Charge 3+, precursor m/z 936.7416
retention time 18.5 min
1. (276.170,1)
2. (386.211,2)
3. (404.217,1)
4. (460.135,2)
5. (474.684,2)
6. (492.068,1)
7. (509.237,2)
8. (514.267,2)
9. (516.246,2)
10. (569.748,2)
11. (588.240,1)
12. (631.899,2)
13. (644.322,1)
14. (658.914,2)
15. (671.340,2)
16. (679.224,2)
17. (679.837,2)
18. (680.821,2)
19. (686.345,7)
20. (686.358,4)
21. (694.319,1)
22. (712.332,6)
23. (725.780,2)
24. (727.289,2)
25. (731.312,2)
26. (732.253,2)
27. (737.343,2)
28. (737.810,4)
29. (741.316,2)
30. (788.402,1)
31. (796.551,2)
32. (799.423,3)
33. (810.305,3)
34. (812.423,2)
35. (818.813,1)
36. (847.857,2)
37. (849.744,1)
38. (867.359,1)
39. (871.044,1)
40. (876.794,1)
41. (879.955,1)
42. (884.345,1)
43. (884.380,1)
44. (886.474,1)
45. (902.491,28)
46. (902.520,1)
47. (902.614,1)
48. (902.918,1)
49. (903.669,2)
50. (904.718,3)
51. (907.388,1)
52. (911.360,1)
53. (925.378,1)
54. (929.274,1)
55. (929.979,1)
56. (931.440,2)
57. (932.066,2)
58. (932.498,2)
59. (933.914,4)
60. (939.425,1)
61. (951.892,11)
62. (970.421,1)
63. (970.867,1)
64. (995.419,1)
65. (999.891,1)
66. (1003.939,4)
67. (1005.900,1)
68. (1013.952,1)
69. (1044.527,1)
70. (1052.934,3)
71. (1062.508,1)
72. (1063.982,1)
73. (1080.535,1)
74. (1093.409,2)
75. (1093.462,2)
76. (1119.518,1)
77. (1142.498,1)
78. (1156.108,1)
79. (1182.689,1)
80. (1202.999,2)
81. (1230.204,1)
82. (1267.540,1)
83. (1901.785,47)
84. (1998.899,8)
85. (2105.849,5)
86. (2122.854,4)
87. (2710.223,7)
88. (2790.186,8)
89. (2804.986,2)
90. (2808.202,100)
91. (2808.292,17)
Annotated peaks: y3 (404.217) | y4-H2O (514.267) | y13++ (679.837) | y6 (686.345) | b7-H3PO4 (712.332) | b13++ (725.780) | y14++ (737.343) | y7 (799.423) | b7 (810.305) | b17-H3PO4++ (884.380) | y8 (886.474) | y10 (1044.527) | b20-H2O++ (1052.934) | y20++ (1063.982) | b10 (1093.409) | b23++ (1202.999) | y19 (1998.899) | b20-NH3 (2105.849) | b20 (2122.854) | p (2808.202)
Assignment: AAKEDS(ph)QPGEQNDQGETGSLPGQQEK (90%)
Molecular formula: C109H175N34O51P
Error: +5.2 ppm
Explained intensity: 41%
Bond coverage: 10 of 25
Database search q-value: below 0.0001
Species: Homo sapiens

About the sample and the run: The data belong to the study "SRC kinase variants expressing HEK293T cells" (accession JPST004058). Source organism: Homo sapiens. Digestion enzyme: trypsin.